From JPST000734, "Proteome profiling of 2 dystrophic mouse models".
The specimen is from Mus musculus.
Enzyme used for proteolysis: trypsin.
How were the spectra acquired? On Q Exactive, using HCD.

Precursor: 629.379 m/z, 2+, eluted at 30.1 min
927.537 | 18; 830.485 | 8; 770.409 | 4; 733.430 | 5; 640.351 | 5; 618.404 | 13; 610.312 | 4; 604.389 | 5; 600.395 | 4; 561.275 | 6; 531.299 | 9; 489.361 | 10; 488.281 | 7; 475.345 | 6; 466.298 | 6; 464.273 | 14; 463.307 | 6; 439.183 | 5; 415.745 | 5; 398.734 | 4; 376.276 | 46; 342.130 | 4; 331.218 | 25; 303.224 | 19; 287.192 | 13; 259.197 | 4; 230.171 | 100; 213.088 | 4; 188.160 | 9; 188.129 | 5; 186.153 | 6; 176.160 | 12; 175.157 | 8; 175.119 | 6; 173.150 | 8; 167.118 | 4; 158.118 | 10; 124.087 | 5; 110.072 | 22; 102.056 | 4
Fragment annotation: imm(E) 102.056; cleaved tag 230.171; a1+ 303.224; b1+ 331.218; int. PDE 342.130; y1+ 376.276; y5++ 415.745; int. PPDE 439.183; y6++ 464.273; y2+ 489.361; y3-H2O+ 600.395; y3+ 618.404; b4+ 640.351; y4+ 733.430; y5+ 830.485; y6+ 927.537
Suggested sequence: (+229.16)-TPPDEIK(+229.16)
Conf.: 0.99
Could also be: nothing close
Calculated mass: 1256.7382 Da
Bonds covered: 6 of 6
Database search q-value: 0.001
Species: Mus musculus
Observed mass: 1256.743 Da
Residues the ladder does not order: none